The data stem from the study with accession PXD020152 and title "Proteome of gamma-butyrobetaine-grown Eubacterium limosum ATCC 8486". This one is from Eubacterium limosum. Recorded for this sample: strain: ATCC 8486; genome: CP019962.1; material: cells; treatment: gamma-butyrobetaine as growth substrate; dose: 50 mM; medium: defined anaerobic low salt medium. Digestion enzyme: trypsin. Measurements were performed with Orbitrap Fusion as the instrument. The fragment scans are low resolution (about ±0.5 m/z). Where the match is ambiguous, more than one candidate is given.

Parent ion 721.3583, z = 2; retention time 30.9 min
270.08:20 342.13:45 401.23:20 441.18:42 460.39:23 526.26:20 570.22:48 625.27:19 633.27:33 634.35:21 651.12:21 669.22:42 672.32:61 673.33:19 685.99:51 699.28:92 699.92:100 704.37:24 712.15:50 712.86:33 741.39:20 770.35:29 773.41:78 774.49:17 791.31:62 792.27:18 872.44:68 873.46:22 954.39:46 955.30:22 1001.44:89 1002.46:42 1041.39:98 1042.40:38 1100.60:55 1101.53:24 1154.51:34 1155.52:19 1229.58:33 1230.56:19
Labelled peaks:
y6	704.37
y7	791.31
y8	954.39
y9	1041.39
y10	1154.51
b4	401.23
y11-H2O++	625.27
b3-H2O	270.08
b6-H2O	633.27
y4 or a5	460.39
precursor-H2O++	712.15
y7 isotope	792.27
y8 isotope	955.30
y9 isotope	1042.40
y10 isotope	1155.52
Best match: SSILSYSEDALEK
Conf.: almost certain, 99%
PTMs: none; Chemical formula: C62H100N14O25; Calculated monoisotopic mass: 1440.6984 Da; Share of listed intensity explained: 33%; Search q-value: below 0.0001; Source protein: Histidinol dehydrogenase (hisD, A0AAC9QSJ8); Protein's organism: Eubacterium limosum; Order taken from the database: S1-I3, E8-K13